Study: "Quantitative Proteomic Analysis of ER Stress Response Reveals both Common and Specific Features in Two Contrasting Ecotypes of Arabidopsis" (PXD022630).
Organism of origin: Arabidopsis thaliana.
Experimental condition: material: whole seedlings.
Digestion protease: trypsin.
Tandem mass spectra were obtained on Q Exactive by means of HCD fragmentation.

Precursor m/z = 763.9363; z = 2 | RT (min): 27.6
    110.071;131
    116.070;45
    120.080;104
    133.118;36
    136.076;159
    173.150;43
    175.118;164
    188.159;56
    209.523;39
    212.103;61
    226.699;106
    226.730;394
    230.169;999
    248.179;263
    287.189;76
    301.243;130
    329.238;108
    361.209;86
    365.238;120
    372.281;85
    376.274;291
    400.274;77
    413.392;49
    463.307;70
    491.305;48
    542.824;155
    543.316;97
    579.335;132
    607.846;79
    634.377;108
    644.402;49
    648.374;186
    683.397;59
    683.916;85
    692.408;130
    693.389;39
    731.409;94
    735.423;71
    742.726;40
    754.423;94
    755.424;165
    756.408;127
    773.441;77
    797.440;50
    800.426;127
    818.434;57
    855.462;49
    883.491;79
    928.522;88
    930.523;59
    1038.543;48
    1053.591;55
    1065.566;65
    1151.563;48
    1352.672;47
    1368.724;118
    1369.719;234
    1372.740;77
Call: [TMT6plex]-MLGLEYQSK[TMT6plex] (near certain, 99%)
Chemical formula: C63[13C]8H117N13[15N]2O19S
Calculated monoisotopic mass: 1525.8580 Da
Precursor mass error: +0.0 ppm
Share of listed intensity explained: 32%
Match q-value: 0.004
Taxon: Arabidopsis thaliana
Stretches of unproven order: G3-L4, Y6-Q7
What each peak is: 376.274 -> y1 | 463.307 -> y2 | 754.423 -> y4 | 883.491 -> y5 | 1053.591 -> y7 | 361.209 -> b1 | 644.402 -> b4 | 773.441 -> b5 | 1151.563 -> b8 | 755.424 -> prec-NH3^2+ | 136.076 -> Imm-Y | 230.169 -> intact tag